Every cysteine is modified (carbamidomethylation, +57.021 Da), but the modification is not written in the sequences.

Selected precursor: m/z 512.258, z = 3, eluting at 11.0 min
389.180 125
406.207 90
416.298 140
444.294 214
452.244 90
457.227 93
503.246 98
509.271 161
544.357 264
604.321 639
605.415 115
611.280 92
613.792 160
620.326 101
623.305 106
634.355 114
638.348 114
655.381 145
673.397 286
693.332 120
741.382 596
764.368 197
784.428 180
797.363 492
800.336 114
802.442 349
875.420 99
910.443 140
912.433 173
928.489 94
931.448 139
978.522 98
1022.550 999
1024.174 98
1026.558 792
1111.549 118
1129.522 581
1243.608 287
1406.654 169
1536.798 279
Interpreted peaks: [(444.29, "y4"), (741.38, "y6 +HC"), (1243.61, "y10"), (1406.65, "y11 +Y"), (406.21, "b3 +KYN"), (604.32, "b5 +PT"), (931.45, "b7 +W(kyn)H"), (1111.55, "y9-H2O"), (613.79, "y10-NH3(2+)"), (389.18, "b3-NH3"), (457.23, "b7-H2O(2+)")]
Candidates: {"KYNPTW(kyn)HCIVGR": "85%", "something else": "15%"}
Bond coverage: 7 of 11
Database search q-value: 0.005
Precursor neutral mass: 1533.752 Da
Residues the ladder does not order: P4-T5, I9-R12

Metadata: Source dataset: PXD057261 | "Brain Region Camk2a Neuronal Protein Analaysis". The material is from Mus musculus. Camk2a+ excitatory neurons in mice were labelled in vivo with a cell-type-specific BONCAT tool (mutant PheRS expressed under Camk2a-Cre), brain regions were dissected, and labelled nascent proteins were enriched and analysed by LC-MS. These runs compare cortex from a BONCAT transgenic mouse with a wild-type background control to identify labelled neuronal proteins. Recorded for this sample: extract: BONCAT-labelled protein enrichment (DBCO beads). Digestion was done with trypsin. What were the spectra measured on? timsTOF Pro.